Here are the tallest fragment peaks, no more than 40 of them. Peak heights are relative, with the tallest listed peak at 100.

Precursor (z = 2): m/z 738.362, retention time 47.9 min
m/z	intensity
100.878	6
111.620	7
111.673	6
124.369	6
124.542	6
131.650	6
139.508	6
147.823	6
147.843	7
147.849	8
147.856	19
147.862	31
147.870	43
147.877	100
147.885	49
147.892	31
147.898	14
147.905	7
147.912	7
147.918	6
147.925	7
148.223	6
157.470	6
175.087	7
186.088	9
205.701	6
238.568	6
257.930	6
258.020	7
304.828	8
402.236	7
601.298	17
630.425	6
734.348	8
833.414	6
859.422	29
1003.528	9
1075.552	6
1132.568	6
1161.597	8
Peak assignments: 734.348 = y6, 833.414 = y7 +V, 1003.528 = y9 +GI, 1161.597 = y11 +SA, 186.088 = b2 +GQ
Proposed sequence: GQESAGIVTWDGQK
Reliability: high
Alternative assignments: n/a
Modifications: none | Share of listed intensity explained: 7% | Backbone bonds with an ion: 5 of 13 | Measured neutral mass: 1474.709 Da | Residues whose order the peaks leave open: G1-Q2, S4-A5, G6-I7, T9-K14

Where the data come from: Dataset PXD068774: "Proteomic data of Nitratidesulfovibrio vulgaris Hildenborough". This sample is of Nitratidesulfovibrio vulgaris str. Hildenborough origin. Recorded for this sample: strain: Hildenborough DSM 644; material: whole cell pellet; treatment: no sulfamethoxazole; dose: 0 µM; medium: hydrogen, acetate, sulfate; time: day 31, late stationary phase; extract: tryptic digest of crude extract. Digestion: trypsin. Recorded with HCD fragmentation (instrument: Orbitrap Fusion).